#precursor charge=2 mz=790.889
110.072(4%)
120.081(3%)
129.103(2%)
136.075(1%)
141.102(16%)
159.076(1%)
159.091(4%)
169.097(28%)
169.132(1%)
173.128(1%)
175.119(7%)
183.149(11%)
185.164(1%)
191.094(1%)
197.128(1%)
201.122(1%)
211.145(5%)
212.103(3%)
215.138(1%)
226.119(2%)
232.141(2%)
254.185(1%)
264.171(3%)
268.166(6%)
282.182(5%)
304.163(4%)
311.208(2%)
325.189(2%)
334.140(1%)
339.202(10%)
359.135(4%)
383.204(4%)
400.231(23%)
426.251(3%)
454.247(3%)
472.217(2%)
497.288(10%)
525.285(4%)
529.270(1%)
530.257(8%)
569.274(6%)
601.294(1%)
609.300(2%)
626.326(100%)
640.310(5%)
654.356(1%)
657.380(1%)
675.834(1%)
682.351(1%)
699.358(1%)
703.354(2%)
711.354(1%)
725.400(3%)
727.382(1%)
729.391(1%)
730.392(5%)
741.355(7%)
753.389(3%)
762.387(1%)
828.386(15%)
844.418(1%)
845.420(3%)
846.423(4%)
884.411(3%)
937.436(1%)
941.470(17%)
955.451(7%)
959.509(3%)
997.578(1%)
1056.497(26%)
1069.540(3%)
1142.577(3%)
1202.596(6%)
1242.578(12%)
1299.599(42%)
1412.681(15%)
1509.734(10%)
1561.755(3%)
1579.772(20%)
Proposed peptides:
#1 APIGWDLSDPEPAGR [confident, 99%]
Modified residues: none
Calculated monoisotopic mass: 1579.7631 Da
Backbone bonds with an ion: 13 of 14
Protein: Enoyl-[acyl-carrier-protein] reductase [NADH] (inhA4, A0ABY3ZBD7)
Neutral mass: 1579.763 Da
Order not fixed by the main ion series: P12-A13
Ions assigned:
mz,ion
175.12,y1
232.14,y2
400.23,y4
529.27,y5
626.33,y6
741.36,y7
828.39,y8
941.47,y9
1056.50,y10
1242.58,y11
1299.60,y12
1412.68,y13
1509.73,y14
169.10,b2
282.18,b3
339.20,b4
525.29,b5
640.31,b6
753.39,b7
955.45,b9
383.20,y4-NH3
609.30,y6-NH3
264.17,b3-H2O
937.44,b9-H2O
141.10,a2
254.19,a3
311.21,a4
497.29,a5
725.40,a7
173.13,internal LS-CO
183.15,internal PI-CO
201.12,internal LS
211.15,internal PI
226.12,internal PAG
268.17,internal PIG
359.14,internal GWD
454.25,internal PIGW
472.22,internal IGWD
569.27,internal PIGWD
159.09,immonium W

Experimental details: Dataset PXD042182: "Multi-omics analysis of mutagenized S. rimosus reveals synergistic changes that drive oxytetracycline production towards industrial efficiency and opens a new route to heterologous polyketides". The sample was obtained from Streptomyces rimosus subsp. rimosus. Sample details: material: cells. The sample was digested using trypsin. These spectra were measured on Q Exactive HF. Note that fragments of known charge are reported as if singly charged.